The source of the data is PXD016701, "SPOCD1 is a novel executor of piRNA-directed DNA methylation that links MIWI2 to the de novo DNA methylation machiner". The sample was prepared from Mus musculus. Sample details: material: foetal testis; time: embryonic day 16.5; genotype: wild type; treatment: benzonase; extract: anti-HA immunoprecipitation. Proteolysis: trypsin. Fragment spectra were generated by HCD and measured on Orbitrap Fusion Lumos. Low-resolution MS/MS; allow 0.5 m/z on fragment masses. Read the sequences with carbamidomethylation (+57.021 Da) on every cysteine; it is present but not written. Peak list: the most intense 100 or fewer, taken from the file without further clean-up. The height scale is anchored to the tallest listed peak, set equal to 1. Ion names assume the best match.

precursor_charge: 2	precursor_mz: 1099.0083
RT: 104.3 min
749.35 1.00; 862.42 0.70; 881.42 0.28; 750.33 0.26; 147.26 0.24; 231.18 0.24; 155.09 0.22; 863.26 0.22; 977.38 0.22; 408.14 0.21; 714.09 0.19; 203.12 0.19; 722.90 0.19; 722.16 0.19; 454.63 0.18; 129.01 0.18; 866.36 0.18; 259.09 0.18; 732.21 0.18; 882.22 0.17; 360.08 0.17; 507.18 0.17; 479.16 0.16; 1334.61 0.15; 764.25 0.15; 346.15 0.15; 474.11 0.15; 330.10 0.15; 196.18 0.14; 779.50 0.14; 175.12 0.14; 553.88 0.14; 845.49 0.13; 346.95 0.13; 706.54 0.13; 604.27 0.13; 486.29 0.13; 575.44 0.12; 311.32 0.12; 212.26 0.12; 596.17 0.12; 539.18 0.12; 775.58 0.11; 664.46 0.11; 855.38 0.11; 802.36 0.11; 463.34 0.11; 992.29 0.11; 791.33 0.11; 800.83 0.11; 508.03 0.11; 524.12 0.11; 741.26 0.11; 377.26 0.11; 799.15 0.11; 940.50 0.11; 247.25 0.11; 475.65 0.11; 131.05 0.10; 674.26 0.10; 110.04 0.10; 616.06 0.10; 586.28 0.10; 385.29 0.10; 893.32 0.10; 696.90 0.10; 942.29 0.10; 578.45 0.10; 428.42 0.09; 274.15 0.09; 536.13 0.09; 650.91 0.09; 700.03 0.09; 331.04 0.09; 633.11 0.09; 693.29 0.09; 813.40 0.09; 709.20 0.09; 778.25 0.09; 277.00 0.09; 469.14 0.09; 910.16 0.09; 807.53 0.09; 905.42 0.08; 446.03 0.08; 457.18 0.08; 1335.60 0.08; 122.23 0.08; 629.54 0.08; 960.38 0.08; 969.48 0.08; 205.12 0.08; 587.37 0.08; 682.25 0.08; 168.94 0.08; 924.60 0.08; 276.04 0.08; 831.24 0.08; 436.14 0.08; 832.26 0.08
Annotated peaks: 749.35 y6; 862.42 y7; 231.18 b2; 977.38 y8; 203.12 a2; 259.09 y2-NH3; 732.21 b7-H2O; 360.08 b3; 507.18 b4; 479.16 a4; 1334.61 y11; 175.12 y1; 553.88 y9²⁺; 992.29 b9; 524.12 y4; 377.26 y3; 693.29 b6; 276.04 y2
First choice: VMEM[Oxidation]ADGIEVEDLPQFTTR, probability 95% / VM[Oxidation]EMADGIEVEDLPQFTTR, probability 5%
These differ only in where the modification sits.
Mods: oxidation on M4 | Precursor mass error: -2.6 ppm | Species: Mus musculus | Measured neutral mass: 2196.002 Da